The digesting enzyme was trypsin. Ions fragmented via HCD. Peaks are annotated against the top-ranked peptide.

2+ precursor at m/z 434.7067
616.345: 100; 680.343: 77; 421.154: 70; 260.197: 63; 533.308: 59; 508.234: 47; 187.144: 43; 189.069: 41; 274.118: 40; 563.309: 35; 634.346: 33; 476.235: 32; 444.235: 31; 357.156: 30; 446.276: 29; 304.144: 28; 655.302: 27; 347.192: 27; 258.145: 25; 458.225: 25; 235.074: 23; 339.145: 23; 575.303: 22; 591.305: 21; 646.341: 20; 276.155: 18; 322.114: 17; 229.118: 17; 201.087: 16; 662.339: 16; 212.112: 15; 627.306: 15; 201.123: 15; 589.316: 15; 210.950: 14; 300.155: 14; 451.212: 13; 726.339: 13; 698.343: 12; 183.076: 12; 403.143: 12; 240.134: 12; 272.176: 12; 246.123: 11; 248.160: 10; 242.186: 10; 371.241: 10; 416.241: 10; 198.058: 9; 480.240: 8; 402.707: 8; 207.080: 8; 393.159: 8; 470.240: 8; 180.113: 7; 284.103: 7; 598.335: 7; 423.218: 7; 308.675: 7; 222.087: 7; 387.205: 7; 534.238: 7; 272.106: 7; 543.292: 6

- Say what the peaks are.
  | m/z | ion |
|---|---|
| 260.197 | y2 |
| 446.276 | y3 |
| 533.308 | y4 |
| 680.343 | y5 |
| 189.069 | b2 |
| 242.186 | y2-H2O |
| 616.345 | y5-CH4SO |
| 662.339 | y5-H2O |
| 272.106 | b3-CH4SO |
| 402.707 | precursor-CH4SO^2 |
| 387.205 | int(SWL) |
| 403.143 | int(M[Oxidation]SW-H2O) |
| 421.154 | int(M[Oxidation]SW) |
| 534.238 | int(M[Oxidation]SWL) |

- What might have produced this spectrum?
  GMM[Oxidation]SWLK
Conf.: confident, 99%
Next best: none close

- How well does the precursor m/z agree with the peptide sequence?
  The computed m/z is 434.7064; the error is therefore +0.7 ppm.

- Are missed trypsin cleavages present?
  None were missed.

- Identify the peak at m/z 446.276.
  The ion at m/z 446.276 is y3, corresponding to the last 3 residues (WLK), charge 1+.

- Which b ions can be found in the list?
  b2.